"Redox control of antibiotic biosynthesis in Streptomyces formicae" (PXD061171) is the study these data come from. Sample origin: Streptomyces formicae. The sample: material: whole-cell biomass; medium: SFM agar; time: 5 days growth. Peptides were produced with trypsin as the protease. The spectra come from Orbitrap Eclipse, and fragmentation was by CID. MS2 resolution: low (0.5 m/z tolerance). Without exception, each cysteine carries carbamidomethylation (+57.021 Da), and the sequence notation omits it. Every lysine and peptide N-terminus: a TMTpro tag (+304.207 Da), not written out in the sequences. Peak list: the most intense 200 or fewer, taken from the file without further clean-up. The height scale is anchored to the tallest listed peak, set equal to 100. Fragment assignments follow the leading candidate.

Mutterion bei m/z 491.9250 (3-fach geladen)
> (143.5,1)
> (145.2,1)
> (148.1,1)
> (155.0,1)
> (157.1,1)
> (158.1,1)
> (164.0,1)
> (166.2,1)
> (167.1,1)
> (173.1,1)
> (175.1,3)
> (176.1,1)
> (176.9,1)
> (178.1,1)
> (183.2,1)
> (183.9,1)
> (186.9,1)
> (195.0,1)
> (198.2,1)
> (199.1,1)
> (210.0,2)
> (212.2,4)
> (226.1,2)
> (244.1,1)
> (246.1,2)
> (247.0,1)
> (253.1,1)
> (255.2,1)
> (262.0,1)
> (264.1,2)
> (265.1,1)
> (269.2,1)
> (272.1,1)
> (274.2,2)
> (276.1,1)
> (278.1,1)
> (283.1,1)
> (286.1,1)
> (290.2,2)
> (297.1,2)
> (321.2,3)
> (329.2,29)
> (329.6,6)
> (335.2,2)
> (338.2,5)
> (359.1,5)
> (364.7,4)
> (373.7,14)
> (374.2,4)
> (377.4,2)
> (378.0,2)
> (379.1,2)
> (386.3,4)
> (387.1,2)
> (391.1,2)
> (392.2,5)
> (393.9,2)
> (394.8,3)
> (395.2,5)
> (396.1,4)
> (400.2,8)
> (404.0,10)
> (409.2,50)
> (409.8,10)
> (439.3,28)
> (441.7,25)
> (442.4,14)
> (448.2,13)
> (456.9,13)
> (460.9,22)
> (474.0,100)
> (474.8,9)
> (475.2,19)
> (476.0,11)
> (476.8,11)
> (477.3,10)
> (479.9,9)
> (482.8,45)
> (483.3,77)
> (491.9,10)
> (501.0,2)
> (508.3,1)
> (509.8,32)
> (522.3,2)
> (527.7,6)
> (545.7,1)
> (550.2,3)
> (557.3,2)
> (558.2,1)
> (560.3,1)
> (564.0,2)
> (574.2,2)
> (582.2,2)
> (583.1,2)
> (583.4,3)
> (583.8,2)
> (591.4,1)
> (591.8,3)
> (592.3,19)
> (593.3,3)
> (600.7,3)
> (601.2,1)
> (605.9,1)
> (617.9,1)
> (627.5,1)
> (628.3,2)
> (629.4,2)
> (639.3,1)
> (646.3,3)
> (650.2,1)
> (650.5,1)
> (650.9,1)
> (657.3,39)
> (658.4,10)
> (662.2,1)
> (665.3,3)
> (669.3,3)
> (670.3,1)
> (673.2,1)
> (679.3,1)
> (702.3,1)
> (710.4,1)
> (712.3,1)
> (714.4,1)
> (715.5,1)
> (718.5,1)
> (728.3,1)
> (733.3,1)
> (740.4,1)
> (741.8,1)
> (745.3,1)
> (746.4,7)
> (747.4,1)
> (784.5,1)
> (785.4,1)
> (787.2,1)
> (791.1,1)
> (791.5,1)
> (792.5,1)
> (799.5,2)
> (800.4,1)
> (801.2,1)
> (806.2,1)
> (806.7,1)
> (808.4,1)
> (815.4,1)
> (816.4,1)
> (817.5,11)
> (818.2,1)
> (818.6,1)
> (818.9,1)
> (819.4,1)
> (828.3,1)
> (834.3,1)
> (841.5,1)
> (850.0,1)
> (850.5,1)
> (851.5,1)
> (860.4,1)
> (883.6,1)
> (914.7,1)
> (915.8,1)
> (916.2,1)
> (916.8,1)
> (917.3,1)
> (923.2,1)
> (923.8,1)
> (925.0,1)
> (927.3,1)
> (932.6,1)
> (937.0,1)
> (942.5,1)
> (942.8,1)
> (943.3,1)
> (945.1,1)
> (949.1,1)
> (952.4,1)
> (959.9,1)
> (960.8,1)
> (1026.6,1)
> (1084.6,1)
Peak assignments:
| m/z | ion |
|---|---|
| 175.1 | y1+ |
| 329.2 | y5++ |
| 373.7 | b5++ |
| 400.2 | b6-H2O++ |
| 409.2 | b6++ |
| 441.7 | y8++ |
| 483.3 | y9-H2O++ |
| 522.3 | b8++ |
| 574.2 | b3-H2O+ |
| 592.3 | b3+ |
| 593.3 | b3+ 13C |
| 657.3 | y5+ |
| 658.4 | y5+ 13C |
| 746.4 | b5+ |
| 747.4 | b5+ 13C |
| 799.5 | b6-H2O+ |
| 800.4 | b6-H2O+ 13C |
| 817.5 | b6+ |
Call: GETPGAPEQQR
Probability: 0.99
Modifications: only the fixed ones | Formula: C55[13C]7H101N17[15N]2O22 | Calculated monoisotopic mass: 1472.7544 Da | Intensity explained: 36% | Bond coverage: 5 of 10 | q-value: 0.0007 | Protein's organism: Streptomyces formicae | Order taken from the database: G1-T3, P4-G5, P7-E8